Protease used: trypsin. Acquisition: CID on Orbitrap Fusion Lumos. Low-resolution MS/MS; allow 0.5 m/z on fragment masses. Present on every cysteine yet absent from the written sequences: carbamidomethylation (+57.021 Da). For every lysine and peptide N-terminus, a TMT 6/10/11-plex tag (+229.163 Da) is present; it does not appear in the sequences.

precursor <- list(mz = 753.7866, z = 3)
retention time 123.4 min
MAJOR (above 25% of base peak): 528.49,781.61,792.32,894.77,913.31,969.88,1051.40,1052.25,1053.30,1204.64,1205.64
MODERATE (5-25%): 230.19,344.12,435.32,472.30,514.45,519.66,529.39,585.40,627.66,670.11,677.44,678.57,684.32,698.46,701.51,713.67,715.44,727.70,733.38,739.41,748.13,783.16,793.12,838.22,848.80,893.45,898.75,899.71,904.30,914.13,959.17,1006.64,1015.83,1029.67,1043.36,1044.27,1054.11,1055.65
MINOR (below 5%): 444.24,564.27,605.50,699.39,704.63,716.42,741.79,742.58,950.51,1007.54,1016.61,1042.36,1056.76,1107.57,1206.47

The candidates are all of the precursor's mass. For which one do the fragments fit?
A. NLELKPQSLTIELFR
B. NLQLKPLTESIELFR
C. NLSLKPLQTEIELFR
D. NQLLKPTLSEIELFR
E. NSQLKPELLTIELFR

NQLLKPTLSEIELFR (D).

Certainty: 99%
Peak annotations: 344.12: b1; 435.32: y3; 444.24: a2; 472.30: b2; 528.49: b5^2; 564.27: y4; 585.40: b3; 627.66: b7^2; 677.44: y5; 678.57: y5 M+1; 684.32: b8^2; 698.46: b4; 699.39: b4 M+1; 727.70: b9^2; 748.13: parent-H2O^3; 781.61: y11^2; 783.16: b10-H2O^2; 792.32: b10^2; 838.22: y12^2; 848.80: b11^2; 893.45: y7; 894.77: y13^2; 904.30: b12-H2O^2; 913.31: b12^2; 969.88: b13^2; 1006.64: y8; 1007.54: y8 M+1; 1043.36: b14^2; 1055.65: b5; 1056.76: b5 M+1; 1107.57: y9; 1204.64: y10; 1205.64: y10 M+1